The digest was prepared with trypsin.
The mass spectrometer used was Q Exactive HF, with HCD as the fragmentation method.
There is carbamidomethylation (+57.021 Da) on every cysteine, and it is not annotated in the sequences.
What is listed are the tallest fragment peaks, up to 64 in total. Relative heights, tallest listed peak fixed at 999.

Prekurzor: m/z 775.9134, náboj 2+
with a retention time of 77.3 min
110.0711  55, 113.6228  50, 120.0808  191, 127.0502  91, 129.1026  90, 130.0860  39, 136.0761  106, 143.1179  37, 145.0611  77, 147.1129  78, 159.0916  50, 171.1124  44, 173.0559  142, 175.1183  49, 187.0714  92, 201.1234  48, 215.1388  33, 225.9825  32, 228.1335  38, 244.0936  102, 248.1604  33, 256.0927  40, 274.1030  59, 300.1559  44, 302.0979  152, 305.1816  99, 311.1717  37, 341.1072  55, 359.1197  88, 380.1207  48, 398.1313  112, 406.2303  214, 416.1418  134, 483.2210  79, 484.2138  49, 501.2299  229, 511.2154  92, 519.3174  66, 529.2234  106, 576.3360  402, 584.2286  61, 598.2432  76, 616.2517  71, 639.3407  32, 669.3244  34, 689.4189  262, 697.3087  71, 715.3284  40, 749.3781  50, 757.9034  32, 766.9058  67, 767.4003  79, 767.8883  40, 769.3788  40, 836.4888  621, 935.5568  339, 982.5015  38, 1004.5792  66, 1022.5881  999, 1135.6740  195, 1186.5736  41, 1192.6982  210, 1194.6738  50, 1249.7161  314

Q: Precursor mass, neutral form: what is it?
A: Using (m/z − 1.00728) × 2, the mass is 1549.812 Da.

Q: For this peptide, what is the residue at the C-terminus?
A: K, that is, lysine.

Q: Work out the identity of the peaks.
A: {"147.1129": "y_1", "248.1604": "y_2", "305.1816": "y_3", "406.2303": "y_4", "519.3174": "y_5", "576.3360": "y_6", "689.4189": "y_7", "836.4888": "y_8", "935.5568": "y_9", "1022.5881": "y_10", "1135.6740": "y_11", "1192.6982": "y_12", "1249.7161": "y_13", "173.0559": "b_2", "302.0979": "b_3", "359.1197": "b_4", "416.1418": "b_5", "529.2234": "b_6", "616.2517": "b_7", "715.3284": "b_8", "129.1026": "y_1-H2O", "130.0860": "y_1-NH3", "1004.5792": "y_10-H2O", "341.1072": "b_4-H2O", "398.1313": "b_5-H2O", "511.2154": "b_6-H2O", "598.2432": "b_7-H2O", "697.3087": "b_8-H2O", "145.0611": "a_2", "274.1030": "a_3", "501.2299": "a_6", "766.9058": "parent-H2O++", "767.4003": "parent-NH3++", "143.1179": "int. GL-CO", "171.1124": "int. GL", "187.0714": "int. GE", "201.1234": "int. LS", "215.1388": "int. LT", "228.1335": "int. GGL", "244.0936": "int. GEG", "120.0808": "Imm-F"}

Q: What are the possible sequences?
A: N[Deamidated]GEGGLSVFLGLTGTK
Confidence in the match: 90%

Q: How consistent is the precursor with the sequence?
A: The theoretical m/z is 775.9067, which gives an error of +8.7 ppm.